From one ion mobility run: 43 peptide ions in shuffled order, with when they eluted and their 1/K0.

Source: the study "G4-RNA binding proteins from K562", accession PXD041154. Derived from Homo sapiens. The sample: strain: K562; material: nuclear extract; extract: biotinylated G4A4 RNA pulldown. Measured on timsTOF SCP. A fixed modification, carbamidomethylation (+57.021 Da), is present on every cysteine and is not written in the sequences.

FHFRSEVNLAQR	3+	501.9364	18.8	0.807
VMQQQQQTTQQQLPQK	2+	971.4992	12.6	1.099
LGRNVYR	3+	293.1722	8.8	0.650
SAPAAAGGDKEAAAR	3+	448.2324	6.5	0.746
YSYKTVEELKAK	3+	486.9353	16.5	0.767
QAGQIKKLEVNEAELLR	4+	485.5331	23.0	0.842
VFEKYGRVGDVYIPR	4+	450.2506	22.7	0.788
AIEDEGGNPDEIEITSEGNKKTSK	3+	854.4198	16.7	0.935
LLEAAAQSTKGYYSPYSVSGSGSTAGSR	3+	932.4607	22.8	0.996
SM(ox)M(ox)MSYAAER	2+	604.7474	13.2	0.876
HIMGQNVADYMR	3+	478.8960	21.4	0.781
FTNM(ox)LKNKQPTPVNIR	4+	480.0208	15.2	0.826
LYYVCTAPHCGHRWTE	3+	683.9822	19.0	0.891
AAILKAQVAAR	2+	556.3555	13.3	0.899
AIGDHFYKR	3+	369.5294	13.5	0.688
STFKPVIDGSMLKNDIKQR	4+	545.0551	23.0	0.849
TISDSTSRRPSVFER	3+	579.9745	14.6	0.847
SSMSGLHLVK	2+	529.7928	17.7	0.872
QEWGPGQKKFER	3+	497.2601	13.2	0.735
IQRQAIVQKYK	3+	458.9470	10.3	0.757
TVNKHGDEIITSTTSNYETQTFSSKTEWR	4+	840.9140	22.8	0.990
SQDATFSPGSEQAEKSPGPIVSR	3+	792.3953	18.2	0.907
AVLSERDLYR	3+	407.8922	18.7	0.713
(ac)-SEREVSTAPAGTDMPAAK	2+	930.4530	16.9	1.096
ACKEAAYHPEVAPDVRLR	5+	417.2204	16.4	0.763
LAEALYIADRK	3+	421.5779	20.0	0.744
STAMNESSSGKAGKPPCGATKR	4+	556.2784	6.7	0.825
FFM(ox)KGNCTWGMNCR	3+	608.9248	21.6	0.818
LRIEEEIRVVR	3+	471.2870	20.7	0.792
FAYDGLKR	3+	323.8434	16.5	0.697
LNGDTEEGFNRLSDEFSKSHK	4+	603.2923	23.4	0.846
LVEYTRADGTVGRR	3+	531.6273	12.4	0.826
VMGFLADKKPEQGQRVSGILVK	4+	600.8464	22.1	0.891
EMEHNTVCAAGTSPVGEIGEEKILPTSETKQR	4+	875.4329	22.1	1.041
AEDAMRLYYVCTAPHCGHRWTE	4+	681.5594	22.9	0.885
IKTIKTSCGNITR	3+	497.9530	10.2	0.739
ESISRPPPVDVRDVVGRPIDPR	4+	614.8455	22.9	0.871
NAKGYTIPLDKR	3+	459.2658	14.5	0.750
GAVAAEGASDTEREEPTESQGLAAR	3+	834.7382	15.5	0.968
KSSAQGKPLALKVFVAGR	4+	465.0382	19.0	0.792
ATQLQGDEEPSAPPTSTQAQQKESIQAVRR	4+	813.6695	15.9	1.027
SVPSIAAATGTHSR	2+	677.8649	15.4	1.003
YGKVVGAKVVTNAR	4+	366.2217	11.1	0.751